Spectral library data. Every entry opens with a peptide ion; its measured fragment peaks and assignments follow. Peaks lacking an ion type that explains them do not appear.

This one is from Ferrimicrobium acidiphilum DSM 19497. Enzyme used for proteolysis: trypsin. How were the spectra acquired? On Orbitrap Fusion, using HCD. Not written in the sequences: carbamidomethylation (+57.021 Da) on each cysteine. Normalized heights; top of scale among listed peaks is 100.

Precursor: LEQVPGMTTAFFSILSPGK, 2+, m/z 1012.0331
200.139 4 int. QV-CO
228.136 4 int. QV
243.133 4 b2
301.187 5 y3
371.193 40 b3
388.220 3 y4
442.267 6 a4
470.262 12 b4
777.407 23 y15++
826.946 2 y16++
827.448 4 y16++ 13C
995.566 4 y9
1167.624 5 y11
1268.684 7 y12
1456.739 4 y14
1553.805 100 y15
1652.858 3 y16
1653.858 4 y16 13C
Confidence: almost certain